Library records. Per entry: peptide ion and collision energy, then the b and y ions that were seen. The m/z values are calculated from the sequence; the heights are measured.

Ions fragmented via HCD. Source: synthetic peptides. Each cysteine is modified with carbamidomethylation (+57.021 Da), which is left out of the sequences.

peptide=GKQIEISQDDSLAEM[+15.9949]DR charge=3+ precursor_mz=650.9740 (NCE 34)
  175.119: 26 y1
  186.124: 16 b2
  290.146: 8 y2
  314.182: 12 b3
  319.134: 4 y5^2
  375.676: 3 y6^2
  427.266: 19 b4
  437.181: 19 y3
  556.309: 24 b5
  566.224: 44 y4
  637.261: 100 y5
  669.393: 20 b6
  750.345: 21 y6
  756.425: 5 b7
  819.370: 1 y14^2
  837.377: 17 y7
  884.484: 2 b8
  952.404: 9 y8
  999.511: 3 b9
  1067.431: 9 y9
  1195.490: 1 y10
  1201.570: 7 b11
  1282.522: 2 y11

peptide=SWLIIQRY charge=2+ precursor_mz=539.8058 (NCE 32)
  182.081: 20 y1
  274.119: 89 b2
  338.182: 5 y2
  387.203: 25 b3
  466.241: 14 y3
  579.325: 61 y4
  692.409: 76 y5
  805.493: 100 y6

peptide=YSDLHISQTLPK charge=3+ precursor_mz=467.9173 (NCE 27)
  147.113: 2 y1
  244.166: 35 y2
  251.103: 5 b2
  308.640: 2 b5^2
  357.250: 3 y3
  366.130: 1 b3
  458.297: 3 y4
  462.269: 21 y8^2
  518.811: 18 y9^2
  576.325: 24 y10^2
  586.356: 2 y5
  616.273: 4 b5
  619.841: 100 y11^2
  673.388: 20 y6
  786.472: 12 y7
  923.531: 3 y8
  1045.495: 1 b9

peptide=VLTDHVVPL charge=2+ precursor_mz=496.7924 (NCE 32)
  213.160: 5 b2
  229.155: 100 y2
  328.223: 1 y3
  333.184: 1 b6^2
  566.293: 25 b5
  665.362: 41 b6
  764.430: 21 b7
  780.425: 1 y7

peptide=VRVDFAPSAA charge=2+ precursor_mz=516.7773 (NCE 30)
  161.092: 16 y2
  248.124: 4 y3
  344.692: 5 b6^2
  345.177: 30 y4
  393.219: 4 b7^2
  436.735: 3 b8^2
  470.272: 5 b4
  472.253: 1 b9^2
  617.341: 16 b5
  688.378: 100 b6
  872.462: 22 b8
  943.500: 5 b9

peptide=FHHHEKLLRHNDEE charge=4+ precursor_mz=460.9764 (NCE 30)
  148.060: 55 y1
  285.135: 63 b2
  344.651: 5 b5^2
  408.699: 6 b6^2
  422.194: 16 b3
  428.218: 5 y10^3
  445.911: 6 b10^3
  473.904: 12 y11^3
  483.925: 12 b11^3
  519.590: 10 y12^3
  522.268: 100 b12^3
  565.277: 40 y13^3
  599.833: 4 b9^2
  641.823: 16 y10^2
  710.352: 5 y11^2
  782.898: 5 b12^2

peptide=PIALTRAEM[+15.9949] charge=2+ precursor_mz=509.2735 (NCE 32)
  166.053: 10 y1
  211.144: 30 b2
  282.181: 17 b3
  395.265: 1 b4
  522.234: 3 y4
  623.282: 15 y5
  736.366: 22 y6
  807.403: 100 y7
  852.494: 3 b8
  920.487: 23 y8

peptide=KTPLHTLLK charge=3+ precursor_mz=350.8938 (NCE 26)
  147.113: 48 y1
  187.144: 6 y3^2
  230.150: 5 b2
  237.668: 2 y4^2
  260.197: 27 y2
  289.176: 9 b5^2
  306.197: 18 y5^2
  327.203: 3 b3
  339.700: 12 b6^2
  362.739: 9 y6^2
  373.281: 13 y3
  396.242: 7 b7^2
  411.266: 100 y7^2
  440.287: 11 b4
  452.784: 29 b8^2
  461.790: 53 y8^2
  474.329: 49 y4
  577.346: 3 b5
  611.388: 50 y5
  678.393: 2 b6
  724.472: 27 y6
  791.477: 2 b7
  821.524: 7 y7

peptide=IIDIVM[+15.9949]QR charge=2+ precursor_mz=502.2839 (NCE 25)
  175.119: 2 y1
  227.175: 44 b2
  303.178: 3 y2
  342.202: 25 b3
  389.200: 1 y6^2
  445.742: 7 y7^2
  450.213: 11 y3
  455.286: 4 b4
  549.281: 23 y4
  662.365: 12 y5
  777.392: 100 y6
  890.476: 9 y7